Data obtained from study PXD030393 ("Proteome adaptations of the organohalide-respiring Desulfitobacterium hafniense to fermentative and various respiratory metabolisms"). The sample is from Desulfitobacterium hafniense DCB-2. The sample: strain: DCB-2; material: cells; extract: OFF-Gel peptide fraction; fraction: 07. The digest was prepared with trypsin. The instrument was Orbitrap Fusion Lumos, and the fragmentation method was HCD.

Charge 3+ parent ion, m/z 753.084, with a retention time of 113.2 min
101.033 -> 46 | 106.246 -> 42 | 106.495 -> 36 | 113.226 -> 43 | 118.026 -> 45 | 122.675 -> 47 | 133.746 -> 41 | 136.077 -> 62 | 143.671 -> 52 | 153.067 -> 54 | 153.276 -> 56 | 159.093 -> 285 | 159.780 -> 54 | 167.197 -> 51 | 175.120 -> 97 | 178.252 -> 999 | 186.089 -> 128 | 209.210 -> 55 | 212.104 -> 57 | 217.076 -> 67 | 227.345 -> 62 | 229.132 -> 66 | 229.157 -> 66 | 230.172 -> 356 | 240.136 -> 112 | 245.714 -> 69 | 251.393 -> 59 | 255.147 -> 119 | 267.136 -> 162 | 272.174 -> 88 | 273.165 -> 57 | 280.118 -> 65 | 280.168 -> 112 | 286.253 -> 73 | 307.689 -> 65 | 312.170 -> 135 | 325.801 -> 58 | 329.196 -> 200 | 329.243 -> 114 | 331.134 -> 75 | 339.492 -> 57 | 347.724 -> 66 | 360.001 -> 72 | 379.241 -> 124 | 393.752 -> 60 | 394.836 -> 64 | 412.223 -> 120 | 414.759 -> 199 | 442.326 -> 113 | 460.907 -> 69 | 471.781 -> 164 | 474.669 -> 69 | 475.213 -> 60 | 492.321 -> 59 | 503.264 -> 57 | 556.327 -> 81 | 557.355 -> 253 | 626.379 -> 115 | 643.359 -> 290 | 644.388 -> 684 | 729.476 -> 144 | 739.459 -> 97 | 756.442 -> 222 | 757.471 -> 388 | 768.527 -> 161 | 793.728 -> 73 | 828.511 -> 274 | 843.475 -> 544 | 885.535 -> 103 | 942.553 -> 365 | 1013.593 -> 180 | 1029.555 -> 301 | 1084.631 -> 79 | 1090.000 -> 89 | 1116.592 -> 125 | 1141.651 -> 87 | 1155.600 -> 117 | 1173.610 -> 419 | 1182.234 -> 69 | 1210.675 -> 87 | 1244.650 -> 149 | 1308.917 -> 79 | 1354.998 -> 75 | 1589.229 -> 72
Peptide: [TMT6plex]-VLDSIAGGAAGSWSLSNLGPR (0.99)
Modified residues: a TMT 6/10/11-plex tag on the N-terminus | Chemical formula: C96[13C]4H162N27[15N]O31 | Theoretical neutral mass: 2256.2065 Da | Share of listed intensity explained: 59% | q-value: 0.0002 | Protein match: 6-phosphogluconate dehydrogenase NAD-binding (Dhaf_1318, B8G256) | Protein positions: 206-226 | Taxon: Desulfitobacterium hafniense | Residues whose order the peaks leave open: N17-L18
Marked peaks: 159.09 [W immonium], 175.12 [y1], 186.09 [internal AGG], 230.17 [tag ion], 255.15 [y2-17], 272.17 [y2], 312.17 [y3-17], 329.20 [y3], 329.24 [b1], 442.33 [b2], 556.33 [y5], 557.36 [b3], 626.38 [b4-18], 643.36 [y6], 644.39 [b4], 729.48 [a5], 739.46 [b5-18], 756.44 [y7], 757.47 [b5], 828.51 [b6], 843.48 [y8], 885.54 [b7], 942.55 [b8], 1013.59 [b9], 1029.56 [y9], 1084.63 [b10], 1116.59 [y10], 1141.65 [b11], 1155.60 [y11-18], 1173.61 [y11], 1210.68 [b12-18], 1244.65 [y12]